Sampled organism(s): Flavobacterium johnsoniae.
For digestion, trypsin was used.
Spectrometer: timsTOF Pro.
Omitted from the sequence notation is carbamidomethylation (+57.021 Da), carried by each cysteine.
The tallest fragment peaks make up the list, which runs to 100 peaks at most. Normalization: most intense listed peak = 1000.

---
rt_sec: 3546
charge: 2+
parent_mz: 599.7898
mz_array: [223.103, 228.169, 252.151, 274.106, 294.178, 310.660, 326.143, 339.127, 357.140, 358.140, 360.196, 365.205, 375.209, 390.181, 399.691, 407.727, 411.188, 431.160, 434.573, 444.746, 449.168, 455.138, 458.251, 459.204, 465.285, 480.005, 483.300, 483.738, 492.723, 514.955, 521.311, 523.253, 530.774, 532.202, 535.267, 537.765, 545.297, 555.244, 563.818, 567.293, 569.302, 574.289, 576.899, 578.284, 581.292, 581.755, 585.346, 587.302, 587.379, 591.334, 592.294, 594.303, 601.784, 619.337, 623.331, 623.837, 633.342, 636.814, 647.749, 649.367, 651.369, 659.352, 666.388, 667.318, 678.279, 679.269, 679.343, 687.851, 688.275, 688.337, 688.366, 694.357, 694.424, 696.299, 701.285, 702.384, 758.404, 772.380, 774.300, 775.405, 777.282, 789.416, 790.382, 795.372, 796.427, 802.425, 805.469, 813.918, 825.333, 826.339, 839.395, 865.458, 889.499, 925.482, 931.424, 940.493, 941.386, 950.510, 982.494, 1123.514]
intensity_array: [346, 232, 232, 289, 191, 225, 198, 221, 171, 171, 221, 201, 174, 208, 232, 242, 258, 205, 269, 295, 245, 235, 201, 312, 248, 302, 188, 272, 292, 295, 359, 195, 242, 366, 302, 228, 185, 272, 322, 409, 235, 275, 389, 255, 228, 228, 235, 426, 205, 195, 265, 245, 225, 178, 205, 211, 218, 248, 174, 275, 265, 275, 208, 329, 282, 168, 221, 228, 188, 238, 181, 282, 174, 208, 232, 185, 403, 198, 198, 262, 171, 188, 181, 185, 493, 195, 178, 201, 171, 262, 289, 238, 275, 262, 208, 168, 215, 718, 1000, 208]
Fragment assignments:
m/z 274.106: b3
m/z 521.311: y4
m/z 532.202: b5-18
m/z 649.367: y5
m/z 678.279: b6
m/z 796.427: y6
m/z 825.333: b7
m/z 925.482: y7
m/z 982.494: y8
Best candidate: TN[Deamidated]GEFQFNLK
P(correct): 75%
Precursor neutral mass: 1197.565 Da